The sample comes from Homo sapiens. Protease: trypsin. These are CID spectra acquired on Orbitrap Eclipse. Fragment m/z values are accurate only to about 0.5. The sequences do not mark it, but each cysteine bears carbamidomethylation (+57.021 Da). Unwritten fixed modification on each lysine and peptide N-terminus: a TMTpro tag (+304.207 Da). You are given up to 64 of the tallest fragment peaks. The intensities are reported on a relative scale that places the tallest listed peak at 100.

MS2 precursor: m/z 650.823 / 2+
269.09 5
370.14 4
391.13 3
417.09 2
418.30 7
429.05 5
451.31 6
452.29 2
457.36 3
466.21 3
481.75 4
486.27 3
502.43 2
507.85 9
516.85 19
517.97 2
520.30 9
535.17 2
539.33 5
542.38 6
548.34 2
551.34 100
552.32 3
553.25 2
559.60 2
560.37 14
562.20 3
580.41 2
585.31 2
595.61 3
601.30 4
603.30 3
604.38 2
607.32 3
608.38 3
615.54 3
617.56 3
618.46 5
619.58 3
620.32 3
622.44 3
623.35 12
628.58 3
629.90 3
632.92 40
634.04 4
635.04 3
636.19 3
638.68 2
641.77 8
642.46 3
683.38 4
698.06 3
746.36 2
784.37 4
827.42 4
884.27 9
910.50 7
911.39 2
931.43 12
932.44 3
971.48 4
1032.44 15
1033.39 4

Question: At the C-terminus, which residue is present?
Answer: That is tyrosine (Y).

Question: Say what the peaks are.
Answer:
y(2)	269.09
y(3)	370.14
b(3)	520.30
p-H2O++	641.77
b(4)	683.38
b(5)	784.37
b(6)	931.43
b(6) iso1	932.44
b(7)	1032.44
b(7) iso1	1033.39

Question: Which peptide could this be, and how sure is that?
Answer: ASGYTFTSY
Confidence in the match: 0.98
Other contenders: none found